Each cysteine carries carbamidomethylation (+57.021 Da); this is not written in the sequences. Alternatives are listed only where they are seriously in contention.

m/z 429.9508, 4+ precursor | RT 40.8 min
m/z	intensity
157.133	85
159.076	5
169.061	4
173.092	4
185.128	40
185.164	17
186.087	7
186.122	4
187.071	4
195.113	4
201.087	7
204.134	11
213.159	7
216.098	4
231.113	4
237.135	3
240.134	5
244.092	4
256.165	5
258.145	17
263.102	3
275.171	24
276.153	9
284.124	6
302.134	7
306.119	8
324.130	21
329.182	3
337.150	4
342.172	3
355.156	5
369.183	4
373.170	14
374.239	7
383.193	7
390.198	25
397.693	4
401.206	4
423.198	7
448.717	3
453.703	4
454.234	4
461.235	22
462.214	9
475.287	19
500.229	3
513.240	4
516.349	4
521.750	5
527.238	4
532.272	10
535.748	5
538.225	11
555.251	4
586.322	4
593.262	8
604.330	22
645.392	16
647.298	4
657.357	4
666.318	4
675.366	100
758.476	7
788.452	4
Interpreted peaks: 276.153 [y2 +EK], 390.198 [y3 +N], 461.235 [y4 +A], 532.272 [y5 +A], 647.298 [y6 +D], 187.071 [b2 +GE], 324.130 [b3 +H], 423.198 [b4 +V], 538.225 [b5 +D], 666.318 [b6 +K], 397.693 [b7^2+ +Q], 462.214 [b8^2+ +E], 535.748 [b9^2+ +F], 593.262 [b10^2+ +D], 258.145 [y2-H2O], 373.170 [y3-NH3], 169.061 [b2-H2O], 306.119 [b3-H2O], 453.703 [b8-NH3^2+], 527.238 [b9-NH3^2+], 159.076 [a2]
Interpretation: GEHVDKQEFDAANEK [99%]
PTMs: none; Error: -0.6 ppm; Share of listed intensity explained: 29%; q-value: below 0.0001; Precursor neutral mass: 1715.774 Da; Order taken from the database: G1-E2, E14-K15

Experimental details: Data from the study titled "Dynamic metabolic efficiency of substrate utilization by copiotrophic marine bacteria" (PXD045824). Species listed for the study: Alteromonas macleodii and Ruegeria pomeroyi DSS-3. Two copiotrophic marine bacteria, Ruegeria pomeroyi DSS-3 and Alteromonas macleodii MIT1002, were grown in batch culture on glucose, acetate, or both at equal carbon equivalents. Growth, uptake, respiration and gene and protein expression were followed through the growth cycle to understand determinants of bacterial growth and carbon use efficiency. Proteomes of biological triplicates were measured by label-free LC-MS/MS. Sample details: strain: DSS-3; material: cells; medium: acetate. Protein digestion was performed with trypsin. The mass spectrometer used for acquisition was Orbitrap Fusion.